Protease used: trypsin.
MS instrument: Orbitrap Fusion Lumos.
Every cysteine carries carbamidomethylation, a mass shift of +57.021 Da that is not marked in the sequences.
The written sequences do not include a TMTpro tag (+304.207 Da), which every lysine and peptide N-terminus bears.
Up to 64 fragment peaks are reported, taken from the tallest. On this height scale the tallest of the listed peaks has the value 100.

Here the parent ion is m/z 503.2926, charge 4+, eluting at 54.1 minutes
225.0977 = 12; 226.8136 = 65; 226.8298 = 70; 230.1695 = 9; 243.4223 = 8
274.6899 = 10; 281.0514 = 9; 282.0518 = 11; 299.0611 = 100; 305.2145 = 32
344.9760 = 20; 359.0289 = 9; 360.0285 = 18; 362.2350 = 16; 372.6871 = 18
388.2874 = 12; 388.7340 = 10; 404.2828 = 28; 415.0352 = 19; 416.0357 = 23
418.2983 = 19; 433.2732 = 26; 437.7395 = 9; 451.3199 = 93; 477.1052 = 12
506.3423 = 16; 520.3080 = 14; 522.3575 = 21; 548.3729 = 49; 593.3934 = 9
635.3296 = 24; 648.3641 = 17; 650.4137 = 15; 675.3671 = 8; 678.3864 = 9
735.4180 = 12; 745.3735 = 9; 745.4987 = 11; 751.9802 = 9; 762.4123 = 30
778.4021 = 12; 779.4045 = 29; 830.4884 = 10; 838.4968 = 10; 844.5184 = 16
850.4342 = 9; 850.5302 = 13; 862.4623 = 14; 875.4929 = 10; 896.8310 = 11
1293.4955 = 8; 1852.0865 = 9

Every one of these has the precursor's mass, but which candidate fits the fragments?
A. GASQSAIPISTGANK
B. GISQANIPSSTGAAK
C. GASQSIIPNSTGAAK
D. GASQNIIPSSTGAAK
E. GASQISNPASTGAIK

Result: D, GASQNIIPSSTGAAK. Per candidate, the matched b and y ions number 5 for A, 7 for B, 9 for C, 11 for D and 5 for E.

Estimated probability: 0.99
Assignments: y1 = 451.3199, y2 = 522.3575, y3 = 593.3934, y4 = 650.4137, y6 = 838.4968, b1 = 362.2350, b2 = 433.2732, b3 = 520.3080, b4 = 648.3641, b5 = 762.4123, b6 = 875.4929, b5-NH3 = 745.3735, tag ion = 305.2145